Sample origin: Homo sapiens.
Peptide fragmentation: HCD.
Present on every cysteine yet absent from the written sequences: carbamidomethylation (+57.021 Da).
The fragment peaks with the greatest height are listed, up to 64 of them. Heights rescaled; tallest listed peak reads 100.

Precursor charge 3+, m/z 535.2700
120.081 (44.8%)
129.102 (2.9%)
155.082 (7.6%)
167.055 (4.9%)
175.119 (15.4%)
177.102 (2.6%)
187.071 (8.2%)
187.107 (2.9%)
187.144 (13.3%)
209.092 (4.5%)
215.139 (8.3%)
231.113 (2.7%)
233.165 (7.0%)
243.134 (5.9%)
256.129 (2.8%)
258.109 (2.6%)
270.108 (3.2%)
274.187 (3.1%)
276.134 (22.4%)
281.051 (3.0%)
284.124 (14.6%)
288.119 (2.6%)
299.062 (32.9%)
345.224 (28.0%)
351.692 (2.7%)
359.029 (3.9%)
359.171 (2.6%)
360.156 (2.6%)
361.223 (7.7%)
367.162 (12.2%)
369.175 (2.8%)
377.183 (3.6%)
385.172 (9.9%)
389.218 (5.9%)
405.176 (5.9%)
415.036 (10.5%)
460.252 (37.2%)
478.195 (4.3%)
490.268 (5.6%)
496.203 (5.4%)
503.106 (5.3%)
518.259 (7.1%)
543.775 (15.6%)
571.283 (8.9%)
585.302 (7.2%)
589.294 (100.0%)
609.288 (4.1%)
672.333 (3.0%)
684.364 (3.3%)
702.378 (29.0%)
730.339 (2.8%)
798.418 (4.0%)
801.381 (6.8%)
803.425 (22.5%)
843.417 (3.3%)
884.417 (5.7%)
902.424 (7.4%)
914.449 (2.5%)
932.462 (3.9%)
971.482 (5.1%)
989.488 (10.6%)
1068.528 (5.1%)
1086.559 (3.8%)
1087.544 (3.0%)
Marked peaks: 175.119 is y1 +R; 274.187 is y2 +V; 345.224 is y3 +A; 460.252 is y4 +D; 589.294 is y5 +E; 702.378 is y6 +I; 351.692 is y6²⁺; 803.425 is y7 +T; 932.462 is y8 +E; 989.488 is y9 +G; 543.775 is y10²⁺ +P; 276.134 is b3 +AGF; 389.218 is b4 +I; 518.259 is b5 +E; 672.333 is b7 +PG; 801.381 is b8 +E; 902.424 is b9 +T; 571.283 is y5-H2O; 684.364 is y6-H2O; 914.449 is y8-H2O; 971.482 is y9-H2O; 1068.528 is y10-H2O; 884.417 is b9-H2O; 361.223 is a4; 490.268 is a5; 155.082 is int. PG; 187.071 is int. GE; 187.144 is int. TI-CO; 215.139 is int. TI; 243.134 is int. IE; 270.108 is int. GET-H2O; 284.124 is int. EPG; 288.119 is int. GET; 385.172 is int. PGET; 120.081 is immonium F
Assignment: AGFIEPGETIEDAVR
Assignment confidence: 99%
Modifications: none
Elemental formula: C70H110N18O25
Theoretical neutral mass: 1602.7890 Da
From protein: NAD-capped RNA hydrolase NUDT12 (NUDT12, Q9BQG2)
Location: 354-368
Observed mass: 1602.788 Da
Residues whose order the peaks leave open: A1-F3